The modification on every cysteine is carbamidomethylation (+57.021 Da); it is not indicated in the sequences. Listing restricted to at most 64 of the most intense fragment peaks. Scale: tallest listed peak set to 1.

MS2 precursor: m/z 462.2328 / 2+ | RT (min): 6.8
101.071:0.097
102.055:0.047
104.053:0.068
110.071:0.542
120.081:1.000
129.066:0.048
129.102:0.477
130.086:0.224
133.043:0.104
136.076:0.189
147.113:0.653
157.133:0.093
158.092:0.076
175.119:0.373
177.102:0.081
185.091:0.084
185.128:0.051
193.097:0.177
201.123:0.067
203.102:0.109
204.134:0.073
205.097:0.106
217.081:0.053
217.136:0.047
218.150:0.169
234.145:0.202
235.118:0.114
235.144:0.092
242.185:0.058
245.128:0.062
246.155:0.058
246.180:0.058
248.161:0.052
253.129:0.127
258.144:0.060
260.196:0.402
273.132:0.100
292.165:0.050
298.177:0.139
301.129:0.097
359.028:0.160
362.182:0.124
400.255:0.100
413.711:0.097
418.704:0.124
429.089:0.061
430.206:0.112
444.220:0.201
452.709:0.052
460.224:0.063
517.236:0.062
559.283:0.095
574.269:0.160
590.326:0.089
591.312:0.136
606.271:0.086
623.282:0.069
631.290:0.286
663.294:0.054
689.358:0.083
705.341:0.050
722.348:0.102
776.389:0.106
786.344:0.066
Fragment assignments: immonium Q at 101.07, immonium F at 120.08, y1-H2O at 129.10, y1-NH3 at 130.09, y1 at 147.11, a2 at 177.10, y2-NH3 at 201.12, b2 at 205.10, y2 at 218.15, y6 at 591.31, y8 at 776.39
Interpretation: FGQGQSTAK
Match confidence: 0.99
Modified residues: none
Formula: C39H62N12O14
Calculated mass: 922.4508 Da
Mass error: +0.2 ppm
Matched intensity: 34%
Cleavages seen: 5 of 8
Residues the ladder does not order: G4-T7

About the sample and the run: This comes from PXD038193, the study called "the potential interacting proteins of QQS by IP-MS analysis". The sample was prepared from Arabidopsis thaliana. Sample details: material: anthers; time: flower stage 12-15; genotype: QQS overexpression (35S:QQS-GFP); extract: anti-GFP immunoprecipitation. The protease here was trypsin. The mass spectrometer used was LTQ, with HCD as the fragmentation method.